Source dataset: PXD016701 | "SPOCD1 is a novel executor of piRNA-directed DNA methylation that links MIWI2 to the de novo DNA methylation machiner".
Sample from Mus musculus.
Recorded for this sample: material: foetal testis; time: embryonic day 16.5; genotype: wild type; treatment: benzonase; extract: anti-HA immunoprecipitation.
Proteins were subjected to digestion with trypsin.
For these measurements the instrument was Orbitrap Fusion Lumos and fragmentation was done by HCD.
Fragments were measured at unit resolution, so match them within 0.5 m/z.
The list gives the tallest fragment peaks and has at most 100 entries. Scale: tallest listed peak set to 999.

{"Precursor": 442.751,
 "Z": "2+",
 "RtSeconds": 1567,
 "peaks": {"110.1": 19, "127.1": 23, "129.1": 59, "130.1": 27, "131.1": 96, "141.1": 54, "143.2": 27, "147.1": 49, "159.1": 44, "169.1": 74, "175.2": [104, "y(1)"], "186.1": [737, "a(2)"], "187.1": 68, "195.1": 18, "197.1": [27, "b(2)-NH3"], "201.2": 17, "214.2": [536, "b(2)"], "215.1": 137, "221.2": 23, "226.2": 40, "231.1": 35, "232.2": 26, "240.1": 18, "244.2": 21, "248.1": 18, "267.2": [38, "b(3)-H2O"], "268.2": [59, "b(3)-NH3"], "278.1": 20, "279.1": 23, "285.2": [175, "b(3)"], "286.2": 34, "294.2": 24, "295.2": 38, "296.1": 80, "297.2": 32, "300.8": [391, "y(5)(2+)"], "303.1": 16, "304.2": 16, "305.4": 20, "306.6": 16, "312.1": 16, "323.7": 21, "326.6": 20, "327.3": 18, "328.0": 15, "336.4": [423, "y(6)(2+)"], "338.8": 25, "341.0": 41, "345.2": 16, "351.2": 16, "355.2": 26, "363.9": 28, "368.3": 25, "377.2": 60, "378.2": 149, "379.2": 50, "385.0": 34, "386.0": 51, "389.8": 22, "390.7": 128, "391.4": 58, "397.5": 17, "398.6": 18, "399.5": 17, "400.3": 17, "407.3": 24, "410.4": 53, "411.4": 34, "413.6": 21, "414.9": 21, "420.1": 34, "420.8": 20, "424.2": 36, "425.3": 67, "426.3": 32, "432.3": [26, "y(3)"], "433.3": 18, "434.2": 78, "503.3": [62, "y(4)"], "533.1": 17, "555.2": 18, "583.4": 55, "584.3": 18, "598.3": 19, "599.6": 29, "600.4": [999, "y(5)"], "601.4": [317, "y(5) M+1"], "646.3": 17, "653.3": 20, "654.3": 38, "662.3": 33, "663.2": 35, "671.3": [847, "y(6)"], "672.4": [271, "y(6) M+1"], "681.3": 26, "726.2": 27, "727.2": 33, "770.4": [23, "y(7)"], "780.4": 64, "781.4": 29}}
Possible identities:
* NVAPAKER (almost certain, 99%)
PTMs: none
Elemental formula: C37H65N13O12
Backbone bonds with an ion: 6 of 7
Measured neutral mass: 883.487 Da